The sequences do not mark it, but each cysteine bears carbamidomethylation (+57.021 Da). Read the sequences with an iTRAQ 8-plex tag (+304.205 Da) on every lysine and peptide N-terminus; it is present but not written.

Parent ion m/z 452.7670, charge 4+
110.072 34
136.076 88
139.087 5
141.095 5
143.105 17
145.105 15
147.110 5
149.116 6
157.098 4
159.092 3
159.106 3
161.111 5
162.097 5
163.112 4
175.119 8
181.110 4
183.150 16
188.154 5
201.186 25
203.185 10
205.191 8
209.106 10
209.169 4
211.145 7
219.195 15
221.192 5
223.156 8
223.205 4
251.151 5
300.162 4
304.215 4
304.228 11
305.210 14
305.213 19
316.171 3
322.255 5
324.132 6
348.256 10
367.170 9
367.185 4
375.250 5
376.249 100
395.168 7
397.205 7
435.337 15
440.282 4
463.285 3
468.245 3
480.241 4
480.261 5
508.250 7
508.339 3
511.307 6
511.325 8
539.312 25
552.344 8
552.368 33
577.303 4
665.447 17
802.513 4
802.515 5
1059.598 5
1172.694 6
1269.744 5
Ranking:
- AYPLADAHLTK: 99%
Formula: C69[13C]14H134N20[15N]2O22
Monoisotopic mass: 1807.0453 Da
Precursor mass error: -3.6 ppm
Share of listed intensity explained: 57%
Backbone bonds with an ion: 7 of 10
Protein's organism: Felis catus
Fragment annotation:
| m/z | ion |
|---|---|
| 110.072 | imm H |
| 136.076 | imm Y |
| 183.150 | int. PL-CO |
| 211.145 | int. PL |
| 223.156 | int. HL-CO |
| 251.151 | int. HL |
| 305.213 | intact tag |
| 324.132 | int. DAH |
| 348.256 | a1 |
| 376.249 | b1 |
| 395.168 | int. ADAH |
| 397.205 | int. PLAD |
| 468.245 | int. PLADA |
| 539.312 | b2 |
| 552.368 | y2 |
| 665.447 | y3 |
| 802.513 | y4 |
| 1059.598 | y7 |
| 1172.694 | y8 |
| 1269.744 | y9 |

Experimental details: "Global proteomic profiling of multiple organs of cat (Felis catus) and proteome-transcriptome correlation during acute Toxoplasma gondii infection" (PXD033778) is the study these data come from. The biological source of the sample is Felis catus. The sample: time: 7 days post-infection. Protein digestion was performed with trypsin. Acquired on TripleTOF 5600.